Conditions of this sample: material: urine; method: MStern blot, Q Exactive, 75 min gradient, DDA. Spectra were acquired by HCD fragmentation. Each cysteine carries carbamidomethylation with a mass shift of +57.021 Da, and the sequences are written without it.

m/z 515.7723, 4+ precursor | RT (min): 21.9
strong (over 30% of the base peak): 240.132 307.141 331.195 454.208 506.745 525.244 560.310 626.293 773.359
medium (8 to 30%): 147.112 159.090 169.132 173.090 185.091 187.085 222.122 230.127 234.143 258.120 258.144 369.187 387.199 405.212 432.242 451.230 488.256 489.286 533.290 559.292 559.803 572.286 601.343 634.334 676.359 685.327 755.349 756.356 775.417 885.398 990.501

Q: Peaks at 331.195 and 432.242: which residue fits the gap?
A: The gap comes to 101.047. The residue that fits is threonine (T), residue mass 101.048.

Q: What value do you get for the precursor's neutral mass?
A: 2059.060 Da; that is (m/z − 1.00728) times 4.

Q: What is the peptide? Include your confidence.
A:
* AWKADSSPVKAGVETTTPSK (99%)

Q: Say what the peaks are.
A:
147.11	y1
159.09	imm W
230.13	a2
234.14	y2
258.12	b2
258.14	y5-H2O^2+
331.20	y3
369.19	b3-NH3
432.24	y4
451.23	y9-H2O^2+
533.29	y5
559.80	y11^2+
634.33	y6
990.50	y10

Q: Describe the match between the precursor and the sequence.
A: m/z (calc) = 515.7719; error = +0.7 ppm.

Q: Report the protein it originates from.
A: Immunoglobulin lambda constant 2 (IGLC2, P0DOY2), residues 41 to 60; it is shared, with other genes numbering 1.

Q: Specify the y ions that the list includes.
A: y1, y2, y3, y4, y5, y6, y10 and y11.